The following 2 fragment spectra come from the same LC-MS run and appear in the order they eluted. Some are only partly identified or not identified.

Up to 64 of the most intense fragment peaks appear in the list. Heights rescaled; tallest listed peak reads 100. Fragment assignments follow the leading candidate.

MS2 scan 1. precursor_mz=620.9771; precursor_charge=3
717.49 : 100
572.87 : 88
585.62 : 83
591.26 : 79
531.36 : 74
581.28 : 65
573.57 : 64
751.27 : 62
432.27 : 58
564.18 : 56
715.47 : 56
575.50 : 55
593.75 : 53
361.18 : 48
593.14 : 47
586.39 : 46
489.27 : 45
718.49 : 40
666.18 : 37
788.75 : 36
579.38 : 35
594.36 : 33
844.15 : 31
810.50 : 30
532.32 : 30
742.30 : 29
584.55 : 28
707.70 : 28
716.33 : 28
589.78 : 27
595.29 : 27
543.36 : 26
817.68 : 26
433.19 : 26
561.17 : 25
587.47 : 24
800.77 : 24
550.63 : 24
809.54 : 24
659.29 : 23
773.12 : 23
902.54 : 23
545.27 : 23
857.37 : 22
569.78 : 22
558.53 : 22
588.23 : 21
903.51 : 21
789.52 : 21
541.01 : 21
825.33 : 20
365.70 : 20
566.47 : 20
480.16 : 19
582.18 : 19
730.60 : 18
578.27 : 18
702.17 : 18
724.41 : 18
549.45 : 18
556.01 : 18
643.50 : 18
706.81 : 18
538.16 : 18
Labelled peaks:
m/z 361.18: y2
m/z 432.27: y3
m/z 531.36: y4
m/z 532.32: y4 isotope
m/z 543.36: b5
m/z 572.87: b11++
m/z 666.18: b12++
m/z 715.47: b13++
m/z 717.49: y5 or y12++
m/z 751.27: b14++
m/z 810.50: y14++
m/z 844.15: b15++
m/z 902.54: y7
Peptide candidates: {"KIVSDGNGM[Carbamidomethyl]NAWVAWR": 0.35, "[Carbamidomethyl]-KIVSDGNGMNAWVAWR": 0.20, "KIVSD[Carbamidomethyl]GNGMNAWVAWR": 0.10, "K[Carbamidomethyl]IVSDGNGMNAWVAWR": 0.05, "other": 0.30}

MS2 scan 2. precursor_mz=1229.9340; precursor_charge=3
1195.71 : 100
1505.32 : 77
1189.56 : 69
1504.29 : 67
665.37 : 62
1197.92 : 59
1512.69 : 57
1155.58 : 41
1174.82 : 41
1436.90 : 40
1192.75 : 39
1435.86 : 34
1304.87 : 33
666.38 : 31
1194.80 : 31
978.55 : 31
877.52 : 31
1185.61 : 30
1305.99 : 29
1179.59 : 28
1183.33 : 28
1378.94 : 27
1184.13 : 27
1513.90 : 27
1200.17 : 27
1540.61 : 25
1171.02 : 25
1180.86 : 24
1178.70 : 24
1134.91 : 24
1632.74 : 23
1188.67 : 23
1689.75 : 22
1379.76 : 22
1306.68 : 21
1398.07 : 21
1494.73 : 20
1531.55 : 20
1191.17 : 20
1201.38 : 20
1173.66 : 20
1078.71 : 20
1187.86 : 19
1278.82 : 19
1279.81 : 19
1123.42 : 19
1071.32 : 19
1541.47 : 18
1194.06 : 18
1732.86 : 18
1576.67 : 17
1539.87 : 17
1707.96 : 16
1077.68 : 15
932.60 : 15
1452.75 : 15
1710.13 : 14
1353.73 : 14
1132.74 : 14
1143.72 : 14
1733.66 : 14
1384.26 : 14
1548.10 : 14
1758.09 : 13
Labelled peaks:
m/z 665.37: y5
m/z 666.38: y5 isotope
m/z 877.52: y7
m/z 932.60: b9
m/z 978.55: y8
m/z 1071.32: b20++
m/z 1077.68: y9
m/z 1132.74: b11
m/z 1155.58: y32+++
m/z 1188.67: y10-NH3
m/z 1192.75: b23++
m/z 1278.82: y23++
m/z 1304.87: y11
m/z 1305.99: y11 isotope
m/z 1378.94: y25++
m/z 1435.86: y26++
m/z 1494.73: a15
m/z 1504.29: y27++
m/z 1512.69: b29++
m/z 1539.87: y28++
m/z 1548.10: y14
m/z 1632.74: y30++
m/z 1707.96: y15
Peptide candidates: {"HSSLNAAHNTVTFAAGLHEC[Carbamidomethyl]GSVVQVTPDTLIYR + a sodium ion in place of a proton (+21.982 Da) (site open)": 0.40, "other": 0.60}

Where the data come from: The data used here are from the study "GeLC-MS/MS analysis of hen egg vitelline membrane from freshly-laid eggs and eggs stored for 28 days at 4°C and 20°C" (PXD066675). The sample is from Gallus gallus. The study asks how the proteome of the hen egg vitelline membrane changes during 28 days of egg storage at 4 °C and at 20 °C. Membranes from freshly laid eggs and from stored eggs were pooled (six pools of four eggs per condition) and analysed by label-free GeLC-MS/MS in technical triplicate. Sample details: strain: Lohmann Tradition laying hens; material: egg vitelline membrane; time: 28 days storage; treatment: storage at 20 °C. Enzyme: trypsin. Mass spectrometer: LTQ Orbitrap Velos. Fragment tolerance: 0.5 m/z.